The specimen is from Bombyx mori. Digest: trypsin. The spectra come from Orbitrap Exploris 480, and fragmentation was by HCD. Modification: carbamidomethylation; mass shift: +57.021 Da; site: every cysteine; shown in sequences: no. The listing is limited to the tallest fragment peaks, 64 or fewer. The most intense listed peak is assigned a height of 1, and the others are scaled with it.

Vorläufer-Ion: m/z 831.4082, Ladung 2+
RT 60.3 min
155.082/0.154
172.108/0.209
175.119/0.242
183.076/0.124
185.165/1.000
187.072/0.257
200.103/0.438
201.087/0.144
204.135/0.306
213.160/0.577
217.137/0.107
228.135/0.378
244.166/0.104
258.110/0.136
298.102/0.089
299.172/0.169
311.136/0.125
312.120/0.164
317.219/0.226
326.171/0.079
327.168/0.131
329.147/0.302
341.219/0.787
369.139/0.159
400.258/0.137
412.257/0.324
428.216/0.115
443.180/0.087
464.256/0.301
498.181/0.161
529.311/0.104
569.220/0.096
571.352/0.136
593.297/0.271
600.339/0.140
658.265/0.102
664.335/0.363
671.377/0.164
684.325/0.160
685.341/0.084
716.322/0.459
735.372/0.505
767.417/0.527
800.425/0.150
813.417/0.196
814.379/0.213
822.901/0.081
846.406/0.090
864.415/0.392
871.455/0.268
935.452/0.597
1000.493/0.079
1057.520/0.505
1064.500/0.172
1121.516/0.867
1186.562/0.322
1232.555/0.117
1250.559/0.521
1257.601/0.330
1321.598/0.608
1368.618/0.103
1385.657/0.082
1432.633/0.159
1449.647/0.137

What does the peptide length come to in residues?
The peptide has 16 residues.

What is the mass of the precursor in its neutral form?
The m/z less the proton mass (1.00728), all multiplied by 2, is 1660.802 Da.

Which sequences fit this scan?
  IVQAEGEAEAAEM(+15.99)LGK (confidence 99%)

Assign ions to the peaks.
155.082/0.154 ?
172.108/0.209 internal QA-CO
175.119/0.242 ?
183.076/0.124 internal AE-H2O
185.165/1.000 a2
187.072/0.257 internal EG
200.103/0.438 internal QA
201.087/0.144 internal AE
204.135/0.306 y2
213.160/0.577 b2
217.137/0.107 ?
228.135/0.378 internal VQ
244.166/0.104 ?
258.110/0.136 internal AEG
298.102/0.089 ?
299.172/0.169 internal VQA
311.136/0.125 internal QAE-H2O
312.120/0.164 ?
317.219/0.226 y3
326.171/0.079 ?
327.168/0.131 ?
329.147/0.302 internal QAE
341.219/0.787 b3
369.139/0.159 ?
400.258/0.137 y4-CH4SO
412.257/0.324 b4
428.216/0.115 internal VQAE
443.180/0.087 ?
464.256/0.301 y4
498.181/0.161 ?
529.311/0.104 ?
569.220/0.096 ?
571.352/0.136 ?
593.297/0.271 y5
600.339/0.140 y6-CH4SO
658.265/0.102 ?
664.335/0.363 y6
671.377/0.164 y7-CH4SO
684.325/0.160 ?
685.341/0.084 ?
716.322/0.459 y14-H2O^2
735.372/0.505 y7
767.417/0.527 ?
800.425/0.150 ?
813.417/0.196 ?
814.379/0.213 ?
822.901/0.081 precursor-NH3^2
846.406/0.090 y8-H2O
864.415/0.392 y8
871.455/0.268 y9-CH4SO
935.452/0.597 y9
1000.493/0.079 y10-CH4SO
1057.520/0.505 y11-CH4SO
1064.500/0.172 y10
1121.516/0.867 y11
1186.562/0.322 y12-CH4SO
1232.555/0.117 y12-H2O
1250.559/0.521 y12
1257.601/0.330 y13-CH4SO
1321.598/0.608 y13
1368.618/0.103 ?
1385.657/0.082 y14-CH4SO
1432.633/0.159 y14-NH3
1449.647/0.137 y14

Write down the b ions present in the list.
b2, b3 and b4.

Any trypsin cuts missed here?
No.